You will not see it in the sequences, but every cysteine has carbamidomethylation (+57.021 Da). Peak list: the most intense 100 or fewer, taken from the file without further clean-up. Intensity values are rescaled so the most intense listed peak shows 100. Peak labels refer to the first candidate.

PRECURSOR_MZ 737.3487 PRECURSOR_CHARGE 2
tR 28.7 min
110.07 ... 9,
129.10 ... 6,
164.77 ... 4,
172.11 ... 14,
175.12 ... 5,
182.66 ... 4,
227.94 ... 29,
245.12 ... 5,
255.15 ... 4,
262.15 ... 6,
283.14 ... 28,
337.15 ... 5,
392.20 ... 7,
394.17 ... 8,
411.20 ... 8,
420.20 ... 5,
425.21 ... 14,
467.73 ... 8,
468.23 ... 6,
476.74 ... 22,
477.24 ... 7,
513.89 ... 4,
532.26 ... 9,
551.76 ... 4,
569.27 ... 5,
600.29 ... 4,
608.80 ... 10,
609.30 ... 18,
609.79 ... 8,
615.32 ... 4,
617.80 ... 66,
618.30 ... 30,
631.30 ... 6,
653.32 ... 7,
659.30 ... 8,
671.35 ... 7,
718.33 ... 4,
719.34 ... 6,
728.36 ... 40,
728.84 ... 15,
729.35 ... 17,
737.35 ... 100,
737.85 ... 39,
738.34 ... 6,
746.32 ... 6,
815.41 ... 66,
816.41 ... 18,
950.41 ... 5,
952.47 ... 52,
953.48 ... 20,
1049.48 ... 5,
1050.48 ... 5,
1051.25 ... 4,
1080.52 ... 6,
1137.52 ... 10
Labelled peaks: y1 (175.12) | y2 (262.15) | y3 (425.21) | y5 (671.35) | y6 (728.36) | y7 (815.41) | y8 (952.47) | y8(2+) (476.74) | y9 (1080.52) | y10(2+) (569.27) | y11(2+) (617.80) | y12(2+) (653.32) | b4 (337.15) | b5 (394.17) | b7 (659.30) | b8 (746.32) | b10 (950.41) | b11 (1049.48) | y2-NH3 (245.12) | y8-H2O(2+) (467.73) | y9-NH3(2+) (532.26) | y11-H2O(2+) (608.80) | y11-NH3(2+) (609.30) | a7 (631.30) | prec-NH3(2+) (728.84) | int(PGQ) (283.14) | int(PGQH) (420.20) | H immonium (110.07) | y8-H2O(2+) 13C (468.23) | y8(2+) 13C (477.24) | y11(2+) 13C (618.30) | y7 13C (816.41) | y8 13C (953.48) | b11 13C (1050.48)
Peptide: [-17.0265]-QGAPGQHSGFVYSR
P(correct): 0.99
Also possible: none
Formula: C65H92N20O20
Monoisotopic mass: 1472.6797 Da
Matched intensity: 65%
Backbone bonds with an ion: 12 of 13
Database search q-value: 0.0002
Measured neutral mass: 1472.683 Da
Order not shown by the fragments: Q1-G2

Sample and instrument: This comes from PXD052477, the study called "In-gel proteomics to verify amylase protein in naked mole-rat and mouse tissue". The study covers Mus musculus and Heterocephalus glaber. Sample details: extract: in-gel tryptic digest. Proteolysis: trypsin. Instrument = Orbitrap Exploris 480; fragmentation = HCD.